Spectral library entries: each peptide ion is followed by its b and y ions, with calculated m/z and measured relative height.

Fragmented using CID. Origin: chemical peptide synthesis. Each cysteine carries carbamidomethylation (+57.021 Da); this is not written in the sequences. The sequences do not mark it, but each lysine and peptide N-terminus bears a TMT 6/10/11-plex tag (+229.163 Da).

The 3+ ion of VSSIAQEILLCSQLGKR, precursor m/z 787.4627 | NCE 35
329.239	83	b1
416.271	36	b2
459.290	24	y6²⁺
503.303	48	b3
532.377	12	y2
539.305	59	y7²⁺
589.398	36	y3
595.847	36	y8²⁺
616.387	131	b4
652.390	71	y9²⁺
687.424	107	b5
702.482	95	y4
708.932	83	y10²⁺
773.453	48	y11²⁺
815.482	36	b6
830.541	999	y5
837.482	36	y12²⁺
873.001	143	y13²⁺
917.573	59	y6
929.543	71	y14²⁺
944.525	166	b7
973.059	83	y15²⁺
1016.575	369	y16²⁺
1057.609	83	b8
1077.604	95	y7
1093.635	166	b16²⁺
1170.693	48	b9
1190.688	71	y8
1283.777	24	b10
1303.772	48	y9
1416.856	59	y10

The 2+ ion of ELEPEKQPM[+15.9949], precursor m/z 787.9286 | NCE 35
263.106	30	y2
359.213	90	b1
472.297	80	b2
487.763	70	y6²⁺
592.850	160	b6²⁺
601.339	490	b3
656.879	999	b7²⁺
698.392	20	b4
705.406	90	b8²⁺
748.422	80	y4
827.435	110	b5
974.518	290	y6
1103.560	30	y7
1184.693	50	b6
1216.645	40	y8
1312.751	110	b7

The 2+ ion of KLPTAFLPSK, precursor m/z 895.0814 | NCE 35
376.276	150	y1
463.308	50	y2
485.328	30	b5²⁺
545.329	10	y8²⁺
558.863	60	b6²⁺
560.361	999	y3
587.428	589	b1
601.871	10	y9²⁺
615.405	100	b7²⁺
673.445	230	y4
700.512	539	b2
797.565	10	b3
820.513	110	y5
898.613	10	b4
969.650	120	b5
992.598	20	y7
1089.651	589	y8
1116.718	300	b6
1202.735	300	y9
1229.802	769	b7
1413.887	60	b9

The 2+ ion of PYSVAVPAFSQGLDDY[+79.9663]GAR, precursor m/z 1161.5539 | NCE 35
490.286	70	b2
546.207	130	y4
577.318	120	b3
581.232	20	y10²⁺
661.234	150	y5
676.387	220	b4
747.424	589	b5
776.261	40	y6
846.492	999	b6
889.345	20	y7
916.914	50	y17²⁺
943.545	10	b7
946.367	80	y8
1014.582	60	b8
1074.425	20	y9
1248.683	30	b10
1308.526	60	y11
1376.741	30	b11
1379.563	120	y12
1433.763	20	b12
1476.615	929	y13
1546.847	30	b13
1575.684	90	y14
1646.721	140	y15
1661.874	110	b14
1745.789	20	y16
1776.901	90	b15
1832.821	30	y17

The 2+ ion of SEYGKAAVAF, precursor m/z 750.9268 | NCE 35
317.202	20	b1
418.266	20	y6²⁺
446.245	70	b2
446.776	10	y7²⁺
512.297	90	b5²⁺
547.816	190	b6²⁺
583.335	769	b7²⁺
609.308	30	b3
632.869	999	b8²⁺
666.330	10	b4
668.387	739	b9²⁺
835.524	10	y6
892.545	50	y7
1023.588	10	b5
1055.609	80	y8
1165.662	10	b7
1184.651	20	y9

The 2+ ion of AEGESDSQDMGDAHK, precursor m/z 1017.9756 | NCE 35
301.207	10	b1
376.276	180	y1
430.250	90	b2
487.271	10	b3
513.335	120	y2
565.777	40	y8²⁺
584.372	699	y3
616.314	190	b4
699.399	40	y4
703.346	60	b5
710.322	30	y11²⁺
756.420	150	y5
774.844	20	y12²⁺
818.373	999	b6
830.341	40	b14²⁺
887.461	849	y6
905.405	70	b7
1002.488	80	y7
1033.464	50	b8
1130.546	30	y8
1148.490	819	b9
1217.578	529	y9
1279.531	80	b10
1332.605	20	y10
1336.552	80	b11
1419.637	120	y11
1451.579	669	b12
1522.616	90	b13
1548.680	20	y12
1605.701	120	y13
1659.675	80	b14

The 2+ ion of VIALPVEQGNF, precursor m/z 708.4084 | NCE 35
280.129	30	y2
329.239	20	b1
337.151	20	y3
442.323	60	b2
465.209	40	y4
513.360	90	b3
594.252	90	y5
626.444	999	b4
693.320	30	y6
790.373	250	y7
822.565	210	b6
903.457	30	y8
951.608	130	b7
974.494	20	y9
1079.666	60	b8
1087.578	10	y10
1136.688	30	b9

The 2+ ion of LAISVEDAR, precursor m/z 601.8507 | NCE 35
175.119	20	y1
246.156	619	y2
343.254	70	b1
361.183	40	y3
414.291	90	b2
527.375	100	b3
589.294	20	y5
614.407	50	b4
676.326	50	y6
713.476	50	b5
789.410	50	y7
842.518	100	b6
860.447	120	y8
957.545	999	b7
1028.583	30	b8